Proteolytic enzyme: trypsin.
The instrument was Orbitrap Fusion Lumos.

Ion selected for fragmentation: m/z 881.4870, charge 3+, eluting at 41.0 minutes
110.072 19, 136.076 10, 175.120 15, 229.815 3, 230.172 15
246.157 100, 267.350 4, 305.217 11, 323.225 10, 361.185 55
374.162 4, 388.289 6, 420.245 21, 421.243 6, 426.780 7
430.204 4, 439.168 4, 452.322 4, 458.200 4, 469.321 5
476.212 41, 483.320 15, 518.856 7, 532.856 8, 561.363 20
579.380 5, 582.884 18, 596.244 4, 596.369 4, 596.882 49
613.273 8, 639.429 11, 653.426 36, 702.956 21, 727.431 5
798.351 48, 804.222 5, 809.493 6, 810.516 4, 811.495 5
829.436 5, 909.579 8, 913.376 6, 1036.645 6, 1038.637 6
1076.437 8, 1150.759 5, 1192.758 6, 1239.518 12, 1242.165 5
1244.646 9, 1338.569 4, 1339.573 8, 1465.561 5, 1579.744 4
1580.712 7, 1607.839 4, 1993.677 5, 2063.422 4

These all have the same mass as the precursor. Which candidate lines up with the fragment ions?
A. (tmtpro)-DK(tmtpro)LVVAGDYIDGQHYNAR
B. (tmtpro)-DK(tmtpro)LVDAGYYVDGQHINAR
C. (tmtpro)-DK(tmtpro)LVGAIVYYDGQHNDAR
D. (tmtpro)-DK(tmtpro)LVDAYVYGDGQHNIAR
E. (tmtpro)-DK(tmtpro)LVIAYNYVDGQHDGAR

It is C, (tmtpro)-DK(tmtpro)LVGAIVYYDGQHNDAR. In terms of matched b and y ions, the counts are 6 for A, 6 for B, 12 for C, 6 for D and 6 for E.

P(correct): 0.90
Fragment assignments: {"175.120": "y1", "246.157": "y2", "361.185": "y3", "420.245": "b1", "426.780": "b2++", "483.320": "b3++", "532.856": "b4++", "561.363": "b5++", "1192.758": "b6", "596.882": "b6++", "653.426": "b7++", "702.956": "b8++", "458.200": "y4-NH3", "110.072": "imm H", "136.076": "imm Y", "305.217": "cleaved tag"}